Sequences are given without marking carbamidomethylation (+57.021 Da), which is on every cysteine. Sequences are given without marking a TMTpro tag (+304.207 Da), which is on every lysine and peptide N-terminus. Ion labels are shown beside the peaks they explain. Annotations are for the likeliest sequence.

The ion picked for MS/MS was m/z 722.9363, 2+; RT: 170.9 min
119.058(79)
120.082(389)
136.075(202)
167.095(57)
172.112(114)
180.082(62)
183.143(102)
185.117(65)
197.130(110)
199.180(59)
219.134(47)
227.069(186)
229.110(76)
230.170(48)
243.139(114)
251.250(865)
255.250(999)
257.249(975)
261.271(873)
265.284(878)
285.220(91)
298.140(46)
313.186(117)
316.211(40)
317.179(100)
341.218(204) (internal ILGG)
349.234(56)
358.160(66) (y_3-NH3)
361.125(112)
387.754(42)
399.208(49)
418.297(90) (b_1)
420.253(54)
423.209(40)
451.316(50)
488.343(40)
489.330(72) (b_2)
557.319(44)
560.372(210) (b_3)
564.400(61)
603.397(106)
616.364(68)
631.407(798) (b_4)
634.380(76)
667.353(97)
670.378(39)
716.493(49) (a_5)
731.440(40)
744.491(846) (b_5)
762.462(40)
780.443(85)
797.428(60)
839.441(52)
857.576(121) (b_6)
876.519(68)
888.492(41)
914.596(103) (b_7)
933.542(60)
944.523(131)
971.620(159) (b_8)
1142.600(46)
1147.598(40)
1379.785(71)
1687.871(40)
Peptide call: LAAAILGGVDQI, probability 0.99
Mods: only the fixed ones; Elemental formula: C59[13C]7H114N14[15N]2O19; Theoretical neutral mass: 1443.8622 Da; Precursor error: -2.9 ppm; Share of listed intensity explained: 24%; Bonds covered: 8 of 11; Peptide ends: one end was not made by the enzyme

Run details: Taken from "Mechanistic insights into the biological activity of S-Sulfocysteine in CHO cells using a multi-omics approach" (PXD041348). Sample from Cricetulus griseus. Conditions of this sample: run type: fraction series; strain: CHO-K1 GS; material: cells; extract: tryptic peptides, high pH reversed-phase fraction; fraction: fraction 3. The digestion used trypsin. The data come from timsTOF Pro.